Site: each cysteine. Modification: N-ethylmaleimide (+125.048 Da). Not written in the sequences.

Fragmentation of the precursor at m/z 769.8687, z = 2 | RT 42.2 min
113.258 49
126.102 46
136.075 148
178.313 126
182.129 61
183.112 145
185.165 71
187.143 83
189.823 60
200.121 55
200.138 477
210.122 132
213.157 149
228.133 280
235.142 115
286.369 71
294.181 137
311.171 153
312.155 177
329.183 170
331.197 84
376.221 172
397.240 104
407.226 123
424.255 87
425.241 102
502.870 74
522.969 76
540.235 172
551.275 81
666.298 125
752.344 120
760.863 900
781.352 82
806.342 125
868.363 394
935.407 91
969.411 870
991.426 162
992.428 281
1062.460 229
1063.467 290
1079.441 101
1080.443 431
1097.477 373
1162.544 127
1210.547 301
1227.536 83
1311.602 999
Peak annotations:
y2 294.181
y4 551.275
y5 666.298
y7 868.363
y8 969.411
y9 1097.477
y10 1210.547
y11 1311.602
b2 228.133
b3 329.183
y9-H2O 1079.441
y9-NH3 1080.443
y9-H2O++ 540.235
b2-H2O 210.122
b3-H2O 311.171
b3-NH3 312.155
b4-H2O 424.255
b4-NH3 425.241
b11-H2O 1227.536
a2 200.138
prec-H2O++ 760.863
Candidates:
  QVTLQTSDDEQFK	99%
Elemental formula: C65H103N17O26; Precursor mass error: -2.1 ppm; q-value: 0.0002; Neutral mass: 1537.723 Da; Residues the ladder does not order: Q1-V2, S7-D8, E10-Q11, F12-K13

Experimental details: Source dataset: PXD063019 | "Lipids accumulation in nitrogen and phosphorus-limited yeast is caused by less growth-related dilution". Species in the dataset: Yarrowia lipolytica and Rhodotorula toruloides. Experimental condition: strain: IFO0880; material: cells; method: label-free data-dependent acquisition, Orbitrap Fusion Lumos. Proteolysis: trypsin. The technique used to fragment the peptides was HCD.